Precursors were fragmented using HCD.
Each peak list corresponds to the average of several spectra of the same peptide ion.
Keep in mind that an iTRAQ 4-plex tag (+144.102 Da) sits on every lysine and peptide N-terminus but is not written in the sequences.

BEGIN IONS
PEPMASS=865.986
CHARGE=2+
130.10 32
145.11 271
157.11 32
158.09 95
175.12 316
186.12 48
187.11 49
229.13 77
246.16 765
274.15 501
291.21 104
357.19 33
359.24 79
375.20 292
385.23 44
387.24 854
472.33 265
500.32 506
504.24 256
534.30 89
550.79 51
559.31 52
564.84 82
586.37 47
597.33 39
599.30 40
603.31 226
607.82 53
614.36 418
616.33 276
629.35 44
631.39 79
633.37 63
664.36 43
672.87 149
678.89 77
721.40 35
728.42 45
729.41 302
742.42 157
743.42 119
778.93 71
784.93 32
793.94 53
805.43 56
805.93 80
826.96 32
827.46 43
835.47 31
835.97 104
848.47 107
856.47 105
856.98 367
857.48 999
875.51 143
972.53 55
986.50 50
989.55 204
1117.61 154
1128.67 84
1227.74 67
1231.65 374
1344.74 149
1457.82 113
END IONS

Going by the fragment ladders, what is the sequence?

Precursor m/z 865.986 at 2+ works out to 1729.957 Da neutral mass.

y series, C-terminal end first, starting from the mass of water plus a proton (19.018):
y1 175.12: +156.10 = R
y2 246.16: +71.04 = A
y3 375.20: +129.04 = E
y4 504.24: +129.04 = E
y5 603.31: +99.07 = V
y6 875.51: +272.20 = K(+144.10)
y7 989.55: +114.04 = N
y8 1117.61: +128.06 = Q
y9 1231.65: +114.04 = N
y10 1344.74: +113.09 = L/I
y11 1457.82: +113.08 = L/I
Gap from the last y ion to MH+: 273.14 = E with the terminal +144.10

b series, N-terminal residue first, counted from a proton (1.007):
b1 274.15: +273.14 = E with the terminal +144.10
b2 387.24: +113.09 = L/I
b3 500.32: +113.08 = L/I
b4 614.36: +114.04 = N
b5 742.42: +128.06 = Q
b6 856.47: +114.05 = N
b7 1128.67: +272.20 = K(+144.10)
b8 1227.74: +99.07 = V

ELINQNKVEEAR matches; calculated mass 1729.957 Da. The mass differences alone cannot distinguish L from I.

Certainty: 0.99
Interpreted peaks: 857.48: precursor-NH3^2, 387.24: b2, 246.16: y2, 500.32: b3, 274.15: b1, 614.36: b4, 1231.65: y9, 856.98: precursor-H2O^2, 175.12: y1, 729.41: y11^2, 375.20: y3, 616.33: y9^2, 145.11: cleaved tag, 472.33: a3, 504.24: y4, 603.31: y5, 989.55: y7, 742.42: b5, 1117.61: y8, 1344.74: y10, 672.87: y10^2, 875.51: y6, 743.42: b10^2, 1457.82: y11, 856.47: b6, 158.09: y1-NH3, 1128.67: b7, 564.84: b7^2, 359.24: a2, 229.13: y2-NH3, 678.89: b9^2, 778.93: b11^2, 1227.74: b8, 972.53: y7-NH3, 607.82: y9-NH3^2, 559.31: y8^2, 550.79: y8-NH3^2, 586.37: a4, 629.35: int. NQNK, 664.36: y10-NH3^2, 597.33: b4-NH3, 357.19: y3-H2O, 157.11: y1-H2O